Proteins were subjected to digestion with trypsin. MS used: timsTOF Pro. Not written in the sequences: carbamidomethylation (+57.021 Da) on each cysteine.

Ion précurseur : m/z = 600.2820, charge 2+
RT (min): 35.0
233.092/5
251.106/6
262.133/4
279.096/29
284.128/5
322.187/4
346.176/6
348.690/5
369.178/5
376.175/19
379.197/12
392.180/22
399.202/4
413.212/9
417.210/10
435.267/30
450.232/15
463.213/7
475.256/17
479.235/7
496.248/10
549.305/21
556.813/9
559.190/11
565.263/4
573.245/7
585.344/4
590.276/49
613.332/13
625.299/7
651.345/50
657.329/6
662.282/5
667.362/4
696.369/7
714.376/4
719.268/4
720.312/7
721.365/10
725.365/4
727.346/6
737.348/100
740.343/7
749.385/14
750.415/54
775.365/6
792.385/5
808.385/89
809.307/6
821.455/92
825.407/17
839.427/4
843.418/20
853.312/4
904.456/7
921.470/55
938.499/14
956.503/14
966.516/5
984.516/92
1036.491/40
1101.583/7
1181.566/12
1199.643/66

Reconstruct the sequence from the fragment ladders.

Precursor at m/z 600.2820 and 2+, hence neutral mass 1198.549 Da.

Reading the y ions from the C-terminus, with water plus a proton (19.018) as the start:
y ion 475.256: +456.238 = a gap, left open
y ion 590.276: +115.020 = D
y ion 737.348: +147.072 = F
y ion 808.385: +71.037 = A
y ion 921.470: +113.085 = L/I
y ion 1036.491: +115.021 = D
Last y ion to MH+: 163.07 = Y

b series read N-terminus first; origin at a proton (1.007):
b2 279.096: +278.089 = a gap consistent with D + Y, or M + M(+15.99)
b3 392.180: +113.084 = L/I
b4 463.213: +71.033 = A

That gives YDLAFD(456.238 Da); these steps do not settle the rest. I and L are not distinguished.

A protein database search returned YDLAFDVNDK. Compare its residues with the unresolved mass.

456.238: VNDK, 456.233 by calculation
Whole peptide: calculated 1198.551 Da, measured 1198.549.

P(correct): 0.99
Peak labels:
737.348,y6
808.385,y7
921.470,y8
590.276,y5
1036.491,y9
279.096,b2
392.180,b3
475.256,y4
904.456,y8-NH3
573.245,y5-NH3
463.213,b4
720.312,y6-NH3
251.106,a2
369.178,y6++
Probably co-isolated: SKYAVTDLFR [z=2] - y2 322.187, b3 379.197, b4 450.232, b5 549.305, y5 651.345, y6 750.415, y7 821.455, y8 984.516